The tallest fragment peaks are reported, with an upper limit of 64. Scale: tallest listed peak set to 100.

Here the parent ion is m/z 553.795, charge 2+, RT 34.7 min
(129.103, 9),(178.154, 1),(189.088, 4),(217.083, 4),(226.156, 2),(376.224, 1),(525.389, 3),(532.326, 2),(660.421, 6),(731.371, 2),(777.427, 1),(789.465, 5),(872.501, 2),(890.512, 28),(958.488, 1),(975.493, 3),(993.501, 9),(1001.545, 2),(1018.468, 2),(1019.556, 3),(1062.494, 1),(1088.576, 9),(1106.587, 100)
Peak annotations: y3 +PFI 376.224 | y4 +R 532.326 | y5 +K 660.421 | y6 +E 789.465 | y7 +T 890.512 | y8 +E 1019.556 | b2 +SE 217.083 | b6 731.371 | b8 +PF 975.493 | y7-H2O 872.501 | y8-H2O 1001.545 | a2 189.088 | precursor 1106.587
Putative peptide: SETEKRPFI, 99%
Modified residues: none | Intensity explained: 82% | Bond coverage: 7 of 8 | Precursor neutral mass: 1105.575 Da

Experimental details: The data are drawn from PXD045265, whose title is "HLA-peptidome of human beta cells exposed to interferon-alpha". The biological source of the sample is Homo sapiens. Immunopeptidomics of the human ECN90 beta-cell line, resting or exposed to interferon-alpha, to see how the cytokine changes the HLA class I peptide repertoire. Only interferon-alpha-treated runs are present in this subset, with biological replicates split into odd and even HPLC fractions. Recorded for this sample: strain: ECN90 beta-cell line; material: pancreatic beta cells; treatment: interferon-alpha; fraction: odd HPLC fractions pool. Protease digestion: not performed. The mass spectrometer was Q Exactive HF.